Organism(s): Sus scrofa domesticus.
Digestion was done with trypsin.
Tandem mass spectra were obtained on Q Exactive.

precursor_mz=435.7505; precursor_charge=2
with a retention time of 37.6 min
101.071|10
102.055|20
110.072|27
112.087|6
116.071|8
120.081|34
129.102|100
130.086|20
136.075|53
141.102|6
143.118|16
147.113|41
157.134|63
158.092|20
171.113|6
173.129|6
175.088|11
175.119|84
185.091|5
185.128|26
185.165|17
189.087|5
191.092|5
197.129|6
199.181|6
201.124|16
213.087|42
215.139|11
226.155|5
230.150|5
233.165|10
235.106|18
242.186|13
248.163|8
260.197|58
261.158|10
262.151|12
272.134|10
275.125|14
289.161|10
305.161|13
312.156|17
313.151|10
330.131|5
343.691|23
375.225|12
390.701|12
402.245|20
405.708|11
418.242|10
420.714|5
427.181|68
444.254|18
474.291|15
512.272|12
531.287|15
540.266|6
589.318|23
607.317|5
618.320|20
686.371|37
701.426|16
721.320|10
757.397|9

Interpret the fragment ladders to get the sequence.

The precursor m/z of 435.7505 at charge 2+ translates to a neutral mass of 869.486 Da.

Starting from water plus a proton (19.018), the y series reads from the C-terminus:
y1 147.113: +128.095 = K
y2 260.197: +113.084 = L/I
y3 375.225: +115.028 = D
y4 474.291: +99.066 = V
y5 589.318: +115.027 = D
y6 686.371: +97.053 = P
Gap between the last y ion and the whole peptide (MH+): 184.12 = tentatively A + L/I, order unknown

So far the sequence reads <184.12>PDVDLK, with masses in place of the unread parts. L = Leu or Ile.

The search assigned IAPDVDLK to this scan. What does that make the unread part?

The gap of 184.12 is IA, calculated 184.121.
Total: 869.486 Da calculated, 869.486 Da from the precursor.

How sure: 0.99
Peak annotations: {"129.102": "y1-H2O", "130.086": "y1-NH3", "147.113": "y1", "157.134": "a2", "185.128": "b2", "242.186": "y2-H2O", "260.197": "y2", "312.156": "internal PDV", "330.131": "internal DVD", "343.691": "y6^2", "375.225": "y3", "427.181": "internal PDVD", "474.291": "y4", "540.266": "internal PDVDL", "589.318": "y5", "686.371": "y6"}